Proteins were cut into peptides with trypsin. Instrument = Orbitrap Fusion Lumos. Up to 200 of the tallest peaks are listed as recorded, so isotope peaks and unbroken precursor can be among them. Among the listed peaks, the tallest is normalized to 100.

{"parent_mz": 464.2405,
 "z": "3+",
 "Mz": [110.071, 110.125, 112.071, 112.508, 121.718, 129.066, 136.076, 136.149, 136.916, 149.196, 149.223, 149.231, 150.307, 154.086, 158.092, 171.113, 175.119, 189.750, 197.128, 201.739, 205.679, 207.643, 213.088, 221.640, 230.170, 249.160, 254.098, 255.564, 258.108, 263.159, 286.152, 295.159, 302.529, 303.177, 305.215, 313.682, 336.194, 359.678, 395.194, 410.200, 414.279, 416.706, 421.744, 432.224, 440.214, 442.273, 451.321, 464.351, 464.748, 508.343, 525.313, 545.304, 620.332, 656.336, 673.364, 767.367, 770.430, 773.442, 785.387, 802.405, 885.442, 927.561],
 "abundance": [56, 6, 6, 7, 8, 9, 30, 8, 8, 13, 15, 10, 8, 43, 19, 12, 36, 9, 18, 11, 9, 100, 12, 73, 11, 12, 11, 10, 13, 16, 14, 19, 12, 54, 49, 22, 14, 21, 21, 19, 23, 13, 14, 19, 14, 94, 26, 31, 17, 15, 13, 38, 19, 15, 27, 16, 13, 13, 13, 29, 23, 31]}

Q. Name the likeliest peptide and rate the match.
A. (tmtpro)-HM(ox)EQIEQR
Probability: 0.99
Also possible: none

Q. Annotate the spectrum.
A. 110.07 immonium H | 158.09 y1-NH3 | 175.12 y1 | 221.64 b1++ | 258.11 int. EQ | 286.15 y2-NH3 | 295.16 b2++ | 303.18 y2 | 305.22 cleaved tag | 359.68 b3++ | 414.28 a1 | 432.22 y3 | 442.27 b1 | 525.31 b2-CH4SO | 545.30 y4 | 656.34 y5-NH3 | 673.36 y5 | 802.41 y6 | 885.44 y7-CH4SO

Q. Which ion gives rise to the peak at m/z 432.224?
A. Ion y3 is the peak at m/z 432.224: the last 3 residues (EQR), charge 1+.

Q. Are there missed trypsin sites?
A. Zero.